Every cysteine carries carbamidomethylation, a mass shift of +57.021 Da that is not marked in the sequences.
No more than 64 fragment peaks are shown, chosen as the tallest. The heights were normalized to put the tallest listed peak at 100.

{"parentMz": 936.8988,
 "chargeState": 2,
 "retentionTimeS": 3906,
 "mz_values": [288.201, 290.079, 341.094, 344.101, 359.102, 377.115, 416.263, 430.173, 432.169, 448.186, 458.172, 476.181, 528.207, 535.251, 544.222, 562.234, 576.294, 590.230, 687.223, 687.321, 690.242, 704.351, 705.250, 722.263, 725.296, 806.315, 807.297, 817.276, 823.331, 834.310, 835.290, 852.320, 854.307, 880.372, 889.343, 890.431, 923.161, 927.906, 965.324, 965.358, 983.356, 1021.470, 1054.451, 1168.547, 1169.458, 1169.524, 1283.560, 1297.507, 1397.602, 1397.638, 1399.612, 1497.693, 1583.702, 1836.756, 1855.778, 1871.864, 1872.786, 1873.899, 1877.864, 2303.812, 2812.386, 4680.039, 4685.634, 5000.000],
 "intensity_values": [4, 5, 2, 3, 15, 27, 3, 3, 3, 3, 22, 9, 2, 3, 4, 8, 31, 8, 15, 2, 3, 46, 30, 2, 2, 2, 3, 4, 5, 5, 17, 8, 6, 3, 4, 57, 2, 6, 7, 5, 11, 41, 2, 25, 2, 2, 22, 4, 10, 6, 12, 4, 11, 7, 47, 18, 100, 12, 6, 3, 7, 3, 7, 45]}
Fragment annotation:
* 1872.786 = parent
* 890.431 = y6
* 704.351 = y5
* 1021.470 = y7
* 576.294 = y4
* 705.250 = b6
* 377.115 = b3
* 1168.547 = y8
* 458.172 = b4-H2O
* 1283.560 = y9
* 835.290 = b7-NH3
* 359.102 = b3-H2O
* 983.356 = b8
* 1583.702 = y12
* 1397.602 = y10
* 476.181 = b4
* 590.230 = b5
* 852.320 = b7
* 927.906 = parent-H2O++
* 834.310 = b7-H2O
* 965.358 = b8-H2O
* 290.079 = b2
* 288.201 = y2
* 1297.507 = b10
* 448.186 = a4
* 416.263 = y3
* 1169.458 = b9
* 687.321 = y5-NH3
Proposed sequence: CESVNDFMWQCQLR
Probability correct: 0.99
Modifications: only the fixed ones
Formula: C78H117N23O25S3
Cleavages seen: 11 of 13
Measured neutral mass: 1871.783 Da
Residues the ladder does not order: C1-E2, L13-R14

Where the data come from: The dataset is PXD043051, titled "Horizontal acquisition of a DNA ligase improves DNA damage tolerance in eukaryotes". The material is from Adineta vaga. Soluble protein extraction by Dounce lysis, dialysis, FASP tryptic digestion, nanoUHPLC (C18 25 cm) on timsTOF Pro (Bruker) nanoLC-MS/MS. The sample: material: whole animal soluble protein extract. Enzyme: trypsin. The experiment used timsTOF Pro as its mass spectrometer.